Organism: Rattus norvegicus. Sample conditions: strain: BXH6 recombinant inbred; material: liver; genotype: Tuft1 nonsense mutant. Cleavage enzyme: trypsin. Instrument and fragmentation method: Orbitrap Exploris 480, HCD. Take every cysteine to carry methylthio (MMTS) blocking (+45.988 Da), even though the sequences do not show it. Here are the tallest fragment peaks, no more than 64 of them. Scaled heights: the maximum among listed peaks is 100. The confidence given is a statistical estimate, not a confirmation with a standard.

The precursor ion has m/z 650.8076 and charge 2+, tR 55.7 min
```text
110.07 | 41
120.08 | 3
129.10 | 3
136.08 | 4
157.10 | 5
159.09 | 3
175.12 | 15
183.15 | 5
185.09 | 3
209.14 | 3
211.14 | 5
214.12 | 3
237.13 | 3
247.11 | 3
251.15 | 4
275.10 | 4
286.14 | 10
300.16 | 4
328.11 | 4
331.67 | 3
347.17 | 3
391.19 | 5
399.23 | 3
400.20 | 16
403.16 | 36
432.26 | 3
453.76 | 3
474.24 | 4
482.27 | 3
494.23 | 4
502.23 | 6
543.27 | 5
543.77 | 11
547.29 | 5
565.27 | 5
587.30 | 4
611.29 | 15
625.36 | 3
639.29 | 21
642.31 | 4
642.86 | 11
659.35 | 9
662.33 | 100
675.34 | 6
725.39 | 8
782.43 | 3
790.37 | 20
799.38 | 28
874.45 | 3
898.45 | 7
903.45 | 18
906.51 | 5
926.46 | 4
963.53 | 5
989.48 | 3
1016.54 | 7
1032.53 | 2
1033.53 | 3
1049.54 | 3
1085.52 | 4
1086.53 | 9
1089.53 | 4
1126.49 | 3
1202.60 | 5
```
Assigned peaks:
ion	m/z
y1	175.12
y3	347.17
y4	494.23
y5	565.27
y6	662.33
y6++	331.67
y7	799.38
y7++	400.20
y8	898.45
b2	275.10
b3	403.16
b4	502.23
b5	639.29
b10	1126.49
y7-H2O++	391.19
a2	247.11
a4	474.24
a5	611.29
int(VH-CO)	209.14
int(VH)	237.13
immonium H	110.07
immonium F	120.08
immonium Y	136.08
Sequences that fit:
* [Gln->pyro-Glu]-QYQVHPAFGDR (prob. 99%)
Modifications: cyclisation to pyroglutamate on the N-terminus | Calculated mass: 1299.5996 Da | Explained intensity: 60% | Cleavages seen: 8 of 10 | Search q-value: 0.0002 | Protein match: Proline dehydrogenase (Prodh, F1MAR6) | Location: 206-216 | Organism: Rattus norvegicus